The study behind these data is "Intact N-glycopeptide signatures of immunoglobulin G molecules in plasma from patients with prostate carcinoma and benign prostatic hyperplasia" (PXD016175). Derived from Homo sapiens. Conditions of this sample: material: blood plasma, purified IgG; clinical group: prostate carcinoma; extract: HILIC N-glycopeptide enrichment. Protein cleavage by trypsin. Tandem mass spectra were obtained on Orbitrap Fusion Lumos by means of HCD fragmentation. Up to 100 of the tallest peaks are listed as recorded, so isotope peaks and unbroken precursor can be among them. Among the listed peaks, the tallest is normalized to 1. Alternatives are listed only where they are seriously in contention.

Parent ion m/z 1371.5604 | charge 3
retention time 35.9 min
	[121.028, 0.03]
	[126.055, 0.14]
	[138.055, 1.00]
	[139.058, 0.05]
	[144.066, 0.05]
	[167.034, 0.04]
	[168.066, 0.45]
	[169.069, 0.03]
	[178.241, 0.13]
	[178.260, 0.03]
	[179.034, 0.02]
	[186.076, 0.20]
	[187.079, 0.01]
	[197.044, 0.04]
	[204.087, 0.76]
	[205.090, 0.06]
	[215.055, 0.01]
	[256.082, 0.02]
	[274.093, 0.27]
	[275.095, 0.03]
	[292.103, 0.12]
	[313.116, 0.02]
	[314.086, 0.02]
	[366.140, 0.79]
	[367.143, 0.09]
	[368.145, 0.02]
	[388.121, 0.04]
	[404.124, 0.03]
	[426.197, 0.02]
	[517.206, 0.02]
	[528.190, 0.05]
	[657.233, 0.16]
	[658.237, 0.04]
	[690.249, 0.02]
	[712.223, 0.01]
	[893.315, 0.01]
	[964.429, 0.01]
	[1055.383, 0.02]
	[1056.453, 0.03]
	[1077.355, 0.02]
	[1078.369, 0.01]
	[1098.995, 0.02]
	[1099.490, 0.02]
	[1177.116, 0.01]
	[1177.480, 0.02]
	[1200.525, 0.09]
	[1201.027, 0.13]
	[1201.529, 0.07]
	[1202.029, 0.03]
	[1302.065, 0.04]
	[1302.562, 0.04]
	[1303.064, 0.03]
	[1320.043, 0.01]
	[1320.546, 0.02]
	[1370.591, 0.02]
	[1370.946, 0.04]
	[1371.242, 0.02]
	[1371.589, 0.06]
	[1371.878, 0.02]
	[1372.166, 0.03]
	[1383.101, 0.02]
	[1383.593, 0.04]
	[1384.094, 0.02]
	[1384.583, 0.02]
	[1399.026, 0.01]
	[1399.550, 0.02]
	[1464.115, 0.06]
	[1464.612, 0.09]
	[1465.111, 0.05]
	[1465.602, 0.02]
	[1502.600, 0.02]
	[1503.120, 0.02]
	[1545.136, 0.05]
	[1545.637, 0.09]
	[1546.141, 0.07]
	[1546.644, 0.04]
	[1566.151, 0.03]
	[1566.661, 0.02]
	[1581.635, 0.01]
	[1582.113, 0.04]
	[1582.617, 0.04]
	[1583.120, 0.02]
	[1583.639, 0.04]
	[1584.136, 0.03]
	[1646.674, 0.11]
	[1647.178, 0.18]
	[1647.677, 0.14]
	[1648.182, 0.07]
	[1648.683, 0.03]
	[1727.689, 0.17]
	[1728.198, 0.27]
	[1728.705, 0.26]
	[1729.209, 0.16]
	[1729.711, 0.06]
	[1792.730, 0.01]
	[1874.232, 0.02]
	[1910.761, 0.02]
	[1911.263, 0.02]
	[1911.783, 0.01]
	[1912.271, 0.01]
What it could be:
#1 DQC[Carbamidomethyl]IVDDITYNVN[Glycan:HexNAc4Hex5NeuAc1]DTFHK via the M+2 peak	90%
Formula: C167H260N30O87S
Cleavages seen: 2 of 17
Organism: Homo sapiens
Observed mass: 4111.659 Da (M+2 peak)
Order taken from the database: D1-C3, V5-K18
Labelled peaks: 138.055 [HexNAc fragment oxonium], 366.140 [HexHexNAc oxonium], 204.087 [HexNAc oxonium], 168.066 [HexNAc-2H2O oxonium], 274.093 [NeuAc-H2O oxonium], 186.076 [HexNAc-H2O oxonium], 657.233 [HexHexNAcNeuAc oxonium], 1201.027 [Y1²⁺ isotope], 292.103 [NeuAc oxonium], 367.143 [HexHexNAc oxonium isotope], 1200.525 [Y1²⁺], 1464.612 [Y4²⁺ isotope], 1545.637 [Y5²⁺ isotope], 1201.529 [Y1²⁺ 2nd isotope], 1546.141 [Y5²⁺ 2nd isotope], 205.090 [HexNAc oxonium isotope], 1464.115 [Y4²⁺], 1465.111 [Y4²⁺ 2nd isotope], 144.066 [HexNAc fragment oxonium], 139.058 [HexNAc fragment oxonium isotope], 1545.136 [Y5²⁺], 528.190 [Hex2HexNAc oxonium], 1302.562 [Y2²⁺ isotope], 658.237 [HexHexNAcNeuAc oxonium isotope], 1546.644 [Y5²⁺ 3rd isotope], 1302.065 [Y2²⁺], 1383.593 [Y3²⁺ isotope], 404.124 [b3], 1303.064 [Y2²⁺ 2nd isotope], 169.069 [HexNAc-2H2O oxonium isotope], 275.095 [NeuAc-H2O oxonium isotope], 1202.029 [Y1²⁺ 3rd isotope], 1383.101 [Y3²⁺], 1465.602 [Y4²⁺ 3rd isotope], 1099.490 [Y0²⁺ isotope], 517.206 [b4], 1098.995 [Y0²⁺], 368.145 [HexHexNAc oxonium 2nd isotope], 1384.094 [Y3²⁺ 2nd isotope], 187.079 [HexNAc-H2O oxonium isotope]